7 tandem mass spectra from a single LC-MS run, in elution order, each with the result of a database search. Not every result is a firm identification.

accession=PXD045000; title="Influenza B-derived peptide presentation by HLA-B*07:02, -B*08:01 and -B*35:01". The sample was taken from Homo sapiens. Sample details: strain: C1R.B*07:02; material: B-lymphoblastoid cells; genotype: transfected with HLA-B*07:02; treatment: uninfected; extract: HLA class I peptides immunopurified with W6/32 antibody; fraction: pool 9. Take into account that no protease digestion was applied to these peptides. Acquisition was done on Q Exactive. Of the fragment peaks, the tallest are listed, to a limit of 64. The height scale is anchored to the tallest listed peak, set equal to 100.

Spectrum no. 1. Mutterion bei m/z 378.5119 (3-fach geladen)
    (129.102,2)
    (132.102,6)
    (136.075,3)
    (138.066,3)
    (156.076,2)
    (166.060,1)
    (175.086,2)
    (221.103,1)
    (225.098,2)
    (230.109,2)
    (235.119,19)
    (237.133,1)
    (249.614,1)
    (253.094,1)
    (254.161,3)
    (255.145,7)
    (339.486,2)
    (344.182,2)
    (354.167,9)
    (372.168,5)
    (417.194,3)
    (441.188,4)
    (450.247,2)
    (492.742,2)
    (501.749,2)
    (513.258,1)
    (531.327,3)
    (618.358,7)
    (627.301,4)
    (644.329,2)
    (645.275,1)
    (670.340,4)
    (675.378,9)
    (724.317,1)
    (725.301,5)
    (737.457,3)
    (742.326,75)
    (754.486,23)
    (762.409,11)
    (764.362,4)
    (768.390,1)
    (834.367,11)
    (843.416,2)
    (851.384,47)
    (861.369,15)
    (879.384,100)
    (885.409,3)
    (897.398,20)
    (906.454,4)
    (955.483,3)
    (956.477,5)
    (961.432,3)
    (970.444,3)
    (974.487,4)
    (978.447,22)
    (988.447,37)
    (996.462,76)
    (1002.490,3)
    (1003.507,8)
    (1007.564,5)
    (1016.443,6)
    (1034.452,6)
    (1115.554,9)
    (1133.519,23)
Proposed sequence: no confident match

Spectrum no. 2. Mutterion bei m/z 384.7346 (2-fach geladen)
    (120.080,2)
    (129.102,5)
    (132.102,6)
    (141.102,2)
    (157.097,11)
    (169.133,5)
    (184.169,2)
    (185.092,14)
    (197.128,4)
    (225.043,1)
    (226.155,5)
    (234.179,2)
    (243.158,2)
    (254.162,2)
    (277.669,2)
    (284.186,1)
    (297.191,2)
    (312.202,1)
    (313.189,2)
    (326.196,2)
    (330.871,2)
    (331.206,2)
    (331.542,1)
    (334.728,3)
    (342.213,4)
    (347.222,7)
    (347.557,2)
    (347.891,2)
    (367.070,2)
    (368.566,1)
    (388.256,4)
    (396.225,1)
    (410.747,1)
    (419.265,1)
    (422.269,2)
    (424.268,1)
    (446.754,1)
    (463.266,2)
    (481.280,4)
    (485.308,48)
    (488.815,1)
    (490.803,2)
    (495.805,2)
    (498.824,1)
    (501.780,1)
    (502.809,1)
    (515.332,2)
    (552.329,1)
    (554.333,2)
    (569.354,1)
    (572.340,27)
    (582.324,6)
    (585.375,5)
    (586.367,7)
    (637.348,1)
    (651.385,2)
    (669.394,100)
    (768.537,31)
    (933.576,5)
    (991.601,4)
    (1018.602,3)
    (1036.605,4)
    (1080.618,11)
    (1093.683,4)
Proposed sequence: VPSPKAGL
Match confidence: good, 95%
Identified fragments: [(132.102, "y1"), (388.256, "y4"), (485.308, "y5"), (243.158, "y5^2"), (572.340, "y6"), (669.394, "y7"), (197.128, "b2"), (554.333, "y6-H2O"), (277.669, "y6-H2O^2"), (651.385, "y7-H2O"), (326.196, "y7-H2O^2"), (169.133, "a2"), (157.097, "int. PS-CO"), (185.092, "int. PS"), (226.155, "int. PK"), (297.191, "int. PKA"), (313.189, "int. SPK"), (481.280, "int. PSPKA")]

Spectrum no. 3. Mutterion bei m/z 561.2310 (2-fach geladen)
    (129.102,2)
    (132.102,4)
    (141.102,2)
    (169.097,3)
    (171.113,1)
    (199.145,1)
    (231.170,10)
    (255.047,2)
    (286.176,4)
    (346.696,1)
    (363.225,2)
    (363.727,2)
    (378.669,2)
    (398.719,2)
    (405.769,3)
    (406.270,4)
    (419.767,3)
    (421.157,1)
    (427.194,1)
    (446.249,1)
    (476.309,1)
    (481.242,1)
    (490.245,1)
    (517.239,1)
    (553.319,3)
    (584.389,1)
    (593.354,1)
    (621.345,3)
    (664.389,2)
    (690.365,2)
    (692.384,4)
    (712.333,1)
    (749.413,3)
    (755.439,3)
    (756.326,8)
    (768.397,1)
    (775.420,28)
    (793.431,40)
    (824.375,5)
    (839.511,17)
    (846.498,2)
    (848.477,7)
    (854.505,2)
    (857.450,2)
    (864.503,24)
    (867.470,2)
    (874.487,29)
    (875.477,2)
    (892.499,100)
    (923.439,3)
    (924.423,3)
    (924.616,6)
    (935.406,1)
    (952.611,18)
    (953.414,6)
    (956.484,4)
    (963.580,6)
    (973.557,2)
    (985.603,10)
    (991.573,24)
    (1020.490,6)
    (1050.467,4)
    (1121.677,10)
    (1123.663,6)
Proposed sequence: none found

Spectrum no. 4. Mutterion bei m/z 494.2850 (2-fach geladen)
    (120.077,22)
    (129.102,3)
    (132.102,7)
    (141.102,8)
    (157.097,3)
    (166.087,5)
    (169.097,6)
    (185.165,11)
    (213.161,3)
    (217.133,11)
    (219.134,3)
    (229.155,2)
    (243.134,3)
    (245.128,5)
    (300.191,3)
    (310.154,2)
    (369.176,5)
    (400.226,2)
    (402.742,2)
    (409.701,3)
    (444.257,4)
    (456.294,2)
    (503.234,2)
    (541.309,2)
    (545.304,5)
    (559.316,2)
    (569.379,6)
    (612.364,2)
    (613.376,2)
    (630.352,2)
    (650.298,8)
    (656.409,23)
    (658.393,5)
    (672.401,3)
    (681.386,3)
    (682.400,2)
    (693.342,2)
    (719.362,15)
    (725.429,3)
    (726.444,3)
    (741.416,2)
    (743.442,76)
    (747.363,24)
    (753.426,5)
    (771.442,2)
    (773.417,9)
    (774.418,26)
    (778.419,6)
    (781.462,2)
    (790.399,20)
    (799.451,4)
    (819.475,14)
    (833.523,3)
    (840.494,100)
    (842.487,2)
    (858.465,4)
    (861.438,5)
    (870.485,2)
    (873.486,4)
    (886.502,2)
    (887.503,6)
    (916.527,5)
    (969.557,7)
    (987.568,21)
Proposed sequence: FPSSLRPAL
Match confidence: firm, 99%
Identified fragments: [(132.102, "y1"), (300.191, "y3"), (456.294, "y4"), (569.379, "y5"), (656.409, "y6"), (743.442, "y7"), (840.494, "y8"), (245.128, "b2"), (725.429, "y7-H2O"), (217.133, "a2"), (987.568, "p"), (141.102, "int. PA-CO"), (169.097, "int. PA"), (444.257, "int. SSLR"), (541.309, "int. PSSLR")]

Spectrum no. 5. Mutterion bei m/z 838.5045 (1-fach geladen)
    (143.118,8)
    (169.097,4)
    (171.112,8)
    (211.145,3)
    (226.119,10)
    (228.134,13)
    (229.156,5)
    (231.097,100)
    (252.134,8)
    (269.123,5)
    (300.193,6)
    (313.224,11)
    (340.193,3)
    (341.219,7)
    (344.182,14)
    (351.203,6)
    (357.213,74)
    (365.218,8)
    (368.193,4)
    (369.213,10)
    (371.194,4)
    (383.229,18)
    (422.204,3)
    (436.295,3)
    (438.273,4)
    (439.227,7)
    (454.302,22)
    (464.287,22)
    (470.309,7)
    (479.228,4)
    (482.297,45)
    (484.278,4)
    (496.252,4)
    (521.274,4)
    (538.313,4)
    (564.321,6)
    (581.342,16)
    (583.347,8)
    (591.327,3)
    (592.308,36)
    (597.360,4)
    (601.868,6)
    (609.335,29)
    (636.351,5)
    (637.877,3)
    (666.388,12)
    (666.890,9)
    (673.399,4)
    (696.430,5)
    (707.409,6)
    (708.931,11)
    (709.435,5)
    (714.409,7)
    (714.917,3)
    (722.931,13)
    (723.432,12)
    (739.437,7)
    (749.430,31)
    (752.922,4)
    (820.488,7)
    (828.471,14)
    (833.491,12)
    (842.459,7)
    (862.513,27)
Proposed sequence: VPATLPQL
Match confidence: good, 85%
Next best: something else (speculative, 15%)
Identified fragments: [(357.213, "y3"), (739.437, "y7"), (369.213, "b4"), (482.297, "b5"), (707.409, "b7"), (351.203, "b4-H2O"), (464.287, "b5-H2O"), (341.219, "a4"), (454.302, "a5"), (820.488, "p-H2O"), (383.229, "int. PATL")]

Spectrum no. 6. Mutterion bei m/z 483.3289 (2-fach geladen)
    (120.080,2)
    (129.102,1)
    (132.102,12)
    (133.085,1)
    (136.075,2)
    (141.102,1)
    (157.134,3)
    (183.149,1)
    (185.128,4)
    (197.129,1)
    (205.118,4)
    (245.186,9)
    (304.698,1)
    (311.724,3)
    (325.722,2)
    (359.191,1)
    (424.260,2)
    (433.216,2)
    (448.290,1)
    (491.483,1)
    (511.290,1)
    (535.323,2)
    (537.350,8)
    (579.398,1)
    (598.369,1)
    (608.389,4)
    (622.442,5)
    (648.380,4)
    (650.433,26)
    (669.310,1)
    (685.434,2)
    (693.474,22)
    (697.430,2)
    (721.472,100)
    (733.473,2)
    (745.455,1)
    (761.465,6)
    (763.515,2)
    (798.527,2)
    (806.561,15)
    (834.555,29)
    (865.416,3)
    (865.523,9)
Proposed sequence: GPLRLLALL
Match confidence: fair, 65%
Next best: APRVLIALL (speculative, 20%); GPLRLALLL (speculative, 5%)
Another sequence also explains some of the peaks.
Identified fragments for the leading candidate: [(132.102, "y1"), (245.186, "y2"), (537.350, "b5"), (650.433, "b6"), (325.722, "b6^2"), (721.472, "b7"), (834.555, "b8"), (622.442, "a6"), (693.474, "a7"), (806.561, "a8"), (157.134, "int. LA-CO"), (185.128, "int. LA")]

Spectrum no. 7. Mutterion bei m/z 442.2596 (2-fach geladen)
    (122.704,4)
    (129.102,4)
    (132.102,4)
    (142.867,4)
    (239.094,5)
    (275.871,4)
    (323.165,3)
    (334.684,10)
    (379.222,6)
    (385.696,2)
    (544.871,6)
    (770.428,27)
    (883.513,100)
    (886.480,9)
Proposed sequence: no peptide assigned